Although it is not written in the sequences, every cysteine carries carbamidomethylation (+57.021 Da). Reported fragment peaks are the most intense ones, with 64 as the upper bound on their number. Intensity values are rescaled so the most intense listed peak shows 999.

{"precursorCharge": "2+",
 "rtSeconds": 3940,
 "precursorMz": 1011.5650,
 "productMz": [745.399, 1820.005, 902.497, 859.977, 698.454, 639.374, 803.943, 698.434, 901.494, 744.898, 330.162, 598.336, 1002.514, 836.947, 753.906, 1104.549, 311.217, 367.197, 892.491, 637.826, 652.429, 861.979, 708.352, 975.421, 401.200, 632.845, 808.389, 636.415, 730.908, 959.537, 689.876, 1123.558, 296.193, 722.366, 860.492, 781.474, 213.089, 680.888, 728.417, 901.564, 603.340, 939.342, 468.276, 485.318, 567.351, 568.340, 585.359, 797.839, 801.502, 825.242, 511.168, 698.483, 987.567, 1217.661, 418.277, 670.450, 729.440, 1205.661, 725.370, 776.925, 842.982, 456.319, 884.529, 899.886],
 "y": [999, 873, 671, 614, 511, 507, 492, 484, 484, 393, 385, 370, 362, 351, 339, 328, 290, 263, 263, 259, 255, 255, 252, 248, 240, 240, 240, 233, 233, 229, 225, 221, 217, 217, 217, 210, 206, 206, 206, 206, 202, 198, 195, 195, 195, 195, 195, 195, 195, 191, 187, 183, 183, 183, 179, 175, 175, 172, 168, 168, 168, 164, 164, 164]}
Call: LTGLVTLTTSAFATEVLTLA (highly likely)
Cleavages seen: 5 of 19 | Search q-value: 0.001 | Source protein: S-layer protein (rsaA, P35828) | Location: 1007-1026 | Organism: Caulobacter vibrioides | Precursor neutral mass: 2021.115 Da | Order not fixed by the main ion series: L1-T6, T8-S10, A11-F12, A13-T18, L19-A20
Matched peaks: 585.359 [b6] | 698.454 [b7] | 987.567 [b10] | 1205.661 [b12] | 1820.005 [b18] | 728.417 [y7-18] | 567.351 [b6-18] | 781.474 [b8-18] | 670.450 [a7]

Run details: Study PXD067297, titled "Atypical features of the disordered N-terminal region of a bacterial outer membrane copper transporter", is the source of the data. The sample was taken from Caulobacter vibrioides NA1000. The protein sample was treated with trypsin for digestion. The mass spectrometer was timsTOF Pro.